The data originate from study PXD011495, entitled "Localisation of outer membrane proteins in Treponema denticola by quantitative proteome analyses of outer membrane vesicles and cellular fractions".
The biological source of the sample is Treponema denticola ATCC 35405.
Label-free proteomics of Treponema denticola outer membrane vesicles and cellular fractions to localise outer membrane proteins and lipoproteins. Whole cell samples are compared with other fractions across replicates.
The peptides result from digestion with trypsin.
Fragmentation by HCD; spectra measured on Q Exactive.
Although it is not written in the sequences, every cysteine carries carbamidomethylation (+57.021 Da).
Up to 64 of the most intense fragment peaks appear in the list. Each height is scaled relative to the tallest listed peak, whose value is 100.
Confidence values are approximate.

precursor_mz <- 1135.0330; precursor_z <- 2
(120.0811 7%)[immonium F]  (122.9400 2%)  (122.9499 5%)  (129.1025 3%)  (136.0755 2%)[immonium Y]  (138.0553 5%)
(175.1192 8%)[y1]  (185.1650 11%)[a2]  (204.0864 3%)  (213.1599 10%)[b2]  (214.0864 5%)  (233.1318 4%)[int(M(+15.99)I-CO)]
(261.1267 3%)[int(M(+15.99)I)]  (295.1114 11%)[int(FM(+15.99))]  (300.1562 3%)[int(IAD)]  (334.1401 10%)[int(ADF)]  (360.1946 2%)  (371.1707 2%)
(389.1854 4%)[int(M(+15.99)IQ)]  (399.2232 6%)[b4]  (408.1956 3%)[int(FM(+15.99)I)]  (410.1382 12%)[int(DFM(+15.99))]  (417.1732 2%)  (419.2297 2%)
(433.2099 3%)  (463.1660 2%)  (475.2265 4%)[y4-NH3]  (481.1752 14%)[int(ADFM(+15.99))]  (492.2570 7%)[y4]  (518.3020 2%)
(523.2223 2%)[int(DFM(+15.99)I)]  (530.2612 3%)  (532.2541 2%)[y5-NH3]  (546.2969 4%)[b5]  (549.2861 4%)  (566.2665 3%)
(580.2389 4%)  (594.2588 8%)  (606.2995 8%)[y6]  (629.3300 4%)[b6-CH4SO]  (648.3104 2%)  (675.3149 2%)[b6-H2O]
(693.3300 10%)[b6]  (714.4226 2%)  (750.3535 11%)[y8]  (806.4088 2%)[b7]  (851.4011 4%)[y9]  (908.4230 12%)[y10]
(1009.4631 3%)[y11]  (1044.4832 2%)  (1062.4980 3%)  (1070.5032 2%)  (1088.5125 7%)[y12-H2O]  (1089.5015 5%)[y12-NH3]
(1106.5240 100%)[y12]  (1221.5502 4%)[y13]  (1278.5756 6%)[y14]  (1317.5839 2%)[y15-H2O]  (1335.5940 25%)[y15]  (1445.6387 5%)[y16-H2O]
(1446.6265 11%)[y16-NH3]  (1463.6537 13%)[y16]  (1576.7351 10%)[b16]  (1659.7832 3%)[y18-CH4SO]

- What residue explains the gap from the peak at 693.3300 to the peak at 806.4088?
  Gap: 113.0788 | Match: leucine or isoleucine (L/I) | Residue mass: 113.0841

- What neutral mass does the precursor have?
  (m/z − 1.00728) × 2 = 2268.051 Da.

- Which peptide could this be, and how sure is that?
  VIADFM(+15.99)IQGGDPTGTGSGGPGYR, very strong

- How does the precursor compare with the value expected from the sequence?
  That is an error of +1.5 ppm, since the calculated m/z is 1135.0313.

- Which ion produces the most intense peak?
  What appears at m/z 1106.5240 is y12, namely the last 12 residues (PTGTGSGGPGYR), charge 1+.

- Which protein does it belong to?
  peptidylprolyl isomerase (TDE_2391, Q73JM6), residues 67 to 89.

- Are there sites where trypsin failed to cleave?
  Missed cleavages: none.